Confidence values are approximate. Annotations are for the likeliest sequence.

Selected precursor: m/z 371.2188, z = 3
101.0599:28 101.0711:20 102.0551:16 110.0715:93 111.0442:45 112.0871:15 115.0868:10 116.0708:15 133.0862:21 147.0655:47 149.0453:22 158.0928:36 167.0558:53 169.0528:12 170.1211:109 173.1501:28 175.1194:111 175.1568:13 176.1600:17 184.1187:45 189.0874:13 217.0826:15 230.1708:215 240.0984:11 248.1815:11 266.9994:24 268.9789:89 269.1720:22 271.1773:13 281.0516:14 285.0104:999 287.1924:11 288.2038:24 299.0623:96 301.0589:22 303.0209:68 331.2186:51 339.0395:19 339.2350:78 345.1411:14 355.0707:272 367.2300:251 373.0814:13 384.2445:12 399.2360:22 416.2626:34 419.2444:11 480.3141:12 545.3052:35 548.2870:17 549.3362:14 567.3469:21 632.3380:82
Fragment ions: 101.0711 = Imm-Q, 102.0551 = Imm-E, 110.0715 = Imm-H, 112.0871 = Imm-R-NH3, 158.0928 = y1-NH3, 175.1194 = y1, 184.1187 = b1++, 230.1708 = cleaved tag, 271.1773 = y2-NH3, 288.2038 = y2, 339.2350 = a1, 345.1411 = int SEQ, 367.2300 = b1, 399.2360 = y3-NH3, 416.2626 = y3, 480.3141 = b2, 545.3052 = y4, 549.3362 = b3-H2O, 567.3469 = b3, 632.3380 = y5
Candidates: {"(+229.16)-HISEQLR": "80%", "(+229.16)-HLSEQLR": "15%"}
These differ only by I and L, which have the same mass.
Neutral mass: 1110.635 Da

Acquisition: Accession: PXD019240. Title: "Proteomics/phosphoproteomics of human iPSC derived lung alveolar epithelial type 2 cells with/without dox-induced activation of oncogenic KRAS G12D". The sample analysed here came from Homo sapiens. Sample details: strain: iPSC line with NKX2-1 GFP and SFTPC tdTomato reporters; material: iPSC-derived alveolar epithelial type 2 cells; genotype: doxycycline-inducible KRAS G12D in AAVS1; extract: whole proteome; tmt mix: doxycycline vs vehicle. Enzyme used for proteolysis: trypsin. For these measurements the instrument was Q Exactive HF-X. These are deconvoluted peaks, so an ion of higher charge, the precursor included, can appear at its 1+ m/z.